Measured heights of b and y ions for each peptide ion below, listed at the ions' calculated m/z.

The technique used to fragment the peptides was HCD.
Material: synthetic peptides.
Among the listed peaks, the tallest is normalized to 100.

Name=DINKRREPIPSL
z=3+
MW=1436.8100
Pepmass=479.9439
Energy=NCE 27
        MZ norm. int. annotation
   132.102         22         y1
   219.134          3         y2
   229.118          2         b2
   316.187         19         y3
   456.754          3       b7++
   505.281          2       b8++
   548.335         18       y9++
   561.823        100       b9++
   605.357          8      y10++
   610.349          2      b10++
   653.865         71      b11++
END

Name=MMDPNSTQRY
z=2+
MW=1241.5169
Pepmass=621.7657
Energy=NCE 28
        MZ norm. int. annotation
   263.088         16         b2
   338.182          3         y2
   378.115         26         b3
   433.212         42       y7++
   466.241          5         y3
   490.725         13       y8++
   556.245          2       y9++
   567.289          8         y4
   654.321         13         y5
   768.363         12         y6
   865.416        100         y7
   980.443         47         y8
  1111.484         10         y9
END

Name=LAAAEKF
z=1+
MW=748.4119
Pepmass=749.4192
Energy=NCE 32
        MZ norm. int. annotation
   185.128         53         b2
   256.166        100         b3
   294.181         81         y2
   327.203         45         b4
   423.224         30         y3
   456.245         30         b5
   494.261         35         y4
END

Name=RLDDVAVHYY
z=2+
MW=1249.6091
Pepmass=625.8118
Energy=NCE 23
        MZ norm. int. annotation
   345.145         17         y2
   385.219          4         b3
   453.743        100       b8++
   482.203         19         y3
   500.246         10         b4
   535.275         81       b9++
   581.272          3         y4
   599.315          2         b5
   652.309          1         y5
   670.352          6         b6
   751.377          6         y6
   769.420         35         b7
   866.404          2         y7
   906.479         15         b8
END

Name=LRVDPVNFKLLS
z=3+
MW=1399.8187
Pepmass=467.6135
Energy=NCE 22
        MZ norm. int. annotation
   106.050         10         y1
   219.134          2         y2
   242.648          4       b4++
   291.174         29       b5++
   304.194          2       y5++
   340.708         10       b6++
   361.216          5       y6++
   397.730          6       b7++
   459.276          2       y8++
   460.313          8         y4
   471.264          2       b8++
   484.288         34         b4
   535.311          2       b9++
   581.341        100         b5
   591.853         22      b10++
   607.381         18         y5
   648.395         20      b11++
   680.409         19         b6
   721.424         86         y6
   794.452          5         b7
   941.520          3         b8
END

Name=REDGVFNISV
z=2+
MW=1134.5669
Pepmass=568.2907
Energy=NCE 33
        MZ norm. int. annotation
   118.086         11         y1
   205.118         45         y2
   318.202          1         y3
   352.672          2       b6++
   401.178         10         b3
   409.693          2       b7++
   458.199          6         b4
   466.235          3       b8++
   509.751          2       b9++
   557.268         52         b5
   704.336         32         b6
   818.379        100         b7
   931.463         16         b8
  1018.495          3         b9
END

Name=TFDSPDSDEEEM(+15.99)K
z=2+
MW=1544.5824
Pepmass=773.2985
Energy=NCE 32
        MZ norm. int. annotation
   147.113          6         y1
   249.123         81         b2
   294.148         20         y2
   364.150         67         b3
   423.191         15         y3
   451.182         16         b4
   548.211         49       y9++
   552.233         13         y4
   591.727         10      y10++
   663.262          5         b6
   681.276         18         y5
   796.303         10         y6
   865.321          3         b8
   883.335         26         y7
   998.362         19         y8
  1095.415        100         y9
  1182.447         39        y10
  1297.474         56        y11
END